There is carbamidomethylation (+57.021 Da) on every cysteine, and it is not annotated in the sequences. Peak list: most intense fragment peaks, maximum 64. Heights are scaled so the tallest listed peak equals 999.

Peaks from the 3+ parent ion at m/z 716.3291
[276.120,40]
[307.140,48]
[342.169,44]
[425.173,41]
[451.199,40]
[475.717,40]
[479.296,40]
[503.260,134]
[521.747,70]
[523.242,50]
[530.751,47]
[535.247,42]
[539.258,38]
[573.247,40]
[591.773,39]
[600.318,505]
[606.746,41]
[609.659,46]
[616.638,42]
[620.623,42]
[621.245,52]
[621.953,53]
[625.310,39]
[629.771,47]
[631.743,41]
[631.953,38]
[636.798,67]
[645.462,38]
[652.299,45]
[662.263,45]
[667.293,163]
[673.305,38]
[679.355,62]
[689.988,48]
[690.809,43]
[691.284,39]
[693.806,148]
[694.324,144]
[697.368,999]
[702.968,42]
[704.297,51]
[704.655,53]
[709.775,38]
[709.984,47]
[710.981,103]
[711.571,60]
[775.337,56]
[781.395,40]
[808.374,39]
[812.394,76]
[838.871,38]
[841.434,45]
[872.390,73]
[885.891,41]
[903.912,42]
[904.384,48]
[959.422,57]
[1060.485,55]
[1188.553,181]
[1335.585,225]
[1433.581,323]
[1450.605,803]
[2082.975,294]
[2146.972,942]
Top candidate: KPCKPSTTCQM(+15.99)DPPPVCK
Confidence in the match: 0.90
Chemical formula: C88H147N25O29S4
Mass error: -1.1 ppm
Bonds covered: 7 of 17
From protein: Complement component C9 (c9, A0A6P6K562)
Measured neutral mass: 2145.965 Da
Order not shown by the fragments: K1-C9, P15-V16, C17-K18
Labelled peaks:
[276.120,40] = n/a
[307.140,48] = y(2)
[342.169,44] = n/a
[425.173,41] = n/a
[451.199,40] = n/a
[475.717,40] = n/a
[479.296,40] = n/a
[503.260,134] = y(4)
[521.747,70] = b(9)-H2O++
[523.242,50] = n/a
[530.751,47] = b(9)++
[535.247,42] = y(9)-H2O++
[539.258,38] = n/a
[573.247,40] = n/a
[591.773,39] = n/a
[600.318,505] = y(5)
[606.746,41] = n/a
[609.659,46] = n/a
[616.638,42] = n/a
[620.623,42] = n/a
[621.245,52] = n/a
[621.953,53] = n/a
[625.310,39] = n/a
[629.771,47] = n/a
[631.743,41] = n/a
[631.953,38] = n/a
[636.798,67] = n/a
[645.462,38] = n/a
[652.299,45] = n/a
[662.263,45] = n/a
[667.293,163] = n/a
[673.305,38] = n/a
[679.355,62] = n/a
[689.988,48] = n/a
[690.809,43] = n/a
[691.284,39] = n/a
[693.806,148] = n/a
[694.324,144] = n/a
[697.368,999] = y(6)
[702.968,42] = n/a
[704.297,51] = n/a
[704.655,53] = n/a
[709.775,38] = n/a
[709.984,47] = n/a
[710.981,103] = n/a
[711.571,60] = n/a
[775.337,56] = n/a
[781.395,40] = b(7)-H2O
[808.374,39] = n/a
[812.394,76] = y(7)
[838.871,38] = n/a
[841.434,45] = n/a
[872.390,73] = y(15)-H2O++
[885.891,41] = n/a
[903.912,42] = n/a
[904.384,48] = n/a
[959.422,57] = y(8)
[1060.485,55] = b(9)
[1188.553,181] = b(10)
[1335.585,225] = b(11)
[1433.581,323] = b(12)-NH3
[1450.605,803] = b(12)
[2082.975,294] = n/a
[2146.972,942] = precursor

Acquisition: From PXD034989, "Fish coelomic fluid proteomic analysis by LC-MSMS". The digest was prepared with trypsin. Analysis was carried out on timsTOF Pro.